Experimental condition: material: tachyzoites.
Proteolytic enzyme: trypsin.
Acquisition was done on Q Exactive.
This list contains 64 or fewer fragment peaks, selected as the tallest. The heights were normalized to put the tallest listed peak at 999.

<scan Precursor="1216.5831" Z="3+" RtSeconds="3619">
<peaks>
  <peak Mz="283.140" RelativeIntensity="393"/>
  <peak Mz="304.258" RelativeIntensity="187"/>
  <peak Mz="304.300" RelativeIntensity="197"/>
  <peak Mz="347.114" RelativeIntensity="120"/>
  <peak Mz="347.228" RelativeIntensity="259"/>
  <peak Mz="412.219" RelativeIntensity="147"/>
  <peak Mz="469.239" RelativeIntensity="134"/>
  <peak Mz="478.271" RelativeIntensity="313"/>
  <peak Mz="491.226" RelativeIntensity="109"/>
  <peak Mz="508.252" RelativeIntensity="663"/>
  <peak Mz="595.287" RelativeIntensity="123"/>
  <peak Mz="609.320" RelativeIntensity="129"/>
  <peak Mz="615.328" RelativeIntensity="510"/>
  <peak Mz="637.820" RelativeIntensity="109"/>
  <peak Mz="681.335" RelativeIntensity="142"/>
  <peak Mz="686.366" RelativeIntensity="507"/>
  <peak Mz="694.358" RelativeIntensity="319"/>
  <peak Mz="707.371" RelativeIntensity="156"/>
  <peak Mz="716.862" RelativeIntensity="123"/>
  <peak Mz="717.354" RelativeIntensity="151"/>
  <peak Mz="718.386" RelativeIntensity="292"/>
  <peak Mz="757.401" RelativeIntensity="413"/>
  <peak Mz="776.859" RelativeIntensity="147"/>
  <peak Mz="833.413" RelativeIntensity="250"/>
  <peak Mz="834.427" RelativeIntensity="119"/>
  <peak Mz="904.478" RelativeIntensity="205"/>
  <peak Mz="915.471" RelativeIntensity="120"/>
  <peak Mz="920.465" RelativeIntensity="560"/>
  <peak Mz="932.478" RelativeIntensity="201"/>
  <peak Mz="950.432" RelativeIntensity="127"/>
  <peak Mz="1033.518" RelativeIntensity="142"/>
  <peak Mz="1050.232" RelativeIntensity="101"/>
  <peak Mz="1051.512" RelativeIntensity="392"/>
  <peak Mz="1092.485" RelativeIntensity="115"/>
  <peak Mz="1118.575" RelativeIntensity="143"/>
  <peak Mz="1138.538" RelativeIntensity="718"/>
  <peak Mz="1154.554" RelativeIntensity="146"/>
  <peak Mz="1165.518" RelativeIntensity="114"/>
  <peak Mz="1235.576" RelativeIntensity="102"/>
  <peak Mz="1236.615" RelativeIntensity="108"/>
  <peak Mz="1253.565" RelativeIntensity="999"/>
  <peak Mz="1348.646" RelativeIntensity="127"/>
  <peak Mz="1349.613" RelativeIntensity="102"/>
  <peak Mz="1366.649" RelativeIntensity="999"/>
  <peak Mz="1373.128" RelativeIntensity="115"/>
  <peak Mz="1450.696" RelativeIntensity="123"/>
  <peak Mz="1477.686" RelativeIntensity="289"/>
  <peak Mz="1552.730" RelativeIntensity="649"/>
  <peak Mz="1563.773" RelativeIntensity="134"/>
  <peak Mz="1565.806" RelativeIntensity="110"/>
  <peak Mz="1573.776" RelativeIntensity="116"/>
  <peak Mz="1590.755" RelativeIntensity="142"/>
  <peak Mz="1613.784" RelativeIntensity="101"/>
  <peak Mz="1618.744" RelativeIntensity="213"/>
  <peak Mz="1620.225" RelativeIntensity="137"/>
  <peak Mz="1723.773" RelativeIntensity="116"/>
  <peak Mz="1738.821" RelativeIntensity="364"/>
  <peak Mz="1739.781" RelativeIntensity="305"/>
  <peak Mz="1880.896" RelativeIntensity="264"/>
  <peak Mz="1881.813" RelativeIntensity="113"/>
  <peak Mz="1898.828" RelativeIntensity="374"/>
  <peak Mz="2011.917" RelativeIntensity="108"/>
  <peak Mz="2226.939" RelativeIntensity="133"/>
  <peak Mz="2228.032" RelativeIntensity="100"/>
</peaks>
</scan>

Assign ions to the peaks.
1253.57: y11
1366.65: y12
1138.54: y10
508.25: internal-PQGPQ
1552.73: y13
920.47: y8
615.33: y5
686.37: y6
757.40: y7
283.14: internal-PQG
1051.51: y9
1898.83: y15
1738.82: y14
694.36: b7
478.27: y4
1477.69: y26^2
347.23: y3
1618.74: y29^2
904.48: b9
776.86: y13^2
412.22: b4
1154.55: y31^3
1118.58: b11
469.24: b5
1348.65: y12-H2O
347.11: internal-C(+57.02)W
1881.81: y15-NH3
1565.81: b16
2011.92: y16
1235.58: y11-H2O
1349.61: y12-NH3

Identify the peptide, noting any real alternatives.
VSPQGPQPLDVTTTGSALC(+57.02)WWLDSMYAAHMSLK
Assignment confidence: 99%